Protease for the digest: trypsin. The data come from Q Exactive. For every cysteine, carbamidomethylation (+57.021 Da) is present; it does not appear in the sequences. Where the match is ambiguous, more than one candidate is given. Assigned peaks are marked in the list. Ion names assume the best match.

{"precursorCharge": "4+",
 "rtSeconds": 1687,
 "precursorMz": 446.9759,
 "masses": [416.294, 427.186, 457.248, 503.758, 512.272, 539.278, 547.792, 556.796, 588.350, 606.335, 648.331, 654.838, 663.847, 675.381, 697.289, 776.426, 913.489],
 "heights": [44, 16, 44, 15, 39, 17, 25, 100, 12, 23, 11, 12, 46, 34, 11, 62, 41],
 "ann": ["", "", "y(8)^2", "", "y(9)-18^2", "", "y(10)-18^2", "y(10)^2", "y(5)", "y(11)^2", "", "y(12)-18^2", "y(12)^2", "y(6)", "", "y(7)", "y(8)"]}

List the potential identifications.
SIEEDVAQHTSGDLRK
Match confidence: very high, 99%
Also possible: -

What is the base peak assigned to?
Ion y(10)^2 is the peak at m/z 556.796: the last 10 residues (AQHTSGDLRK), charge 2+.

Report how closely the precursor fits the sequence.
The calculated m/z is 446.9748, so the error is +2.5 ppm.

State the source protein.
Annexin D2 (ANN2, Q9XEE2), residues 132 to 147; it is shared, with other genes numbering 3.

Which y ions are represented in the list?
y5, y6, y7, y8, y10, y11 and y12.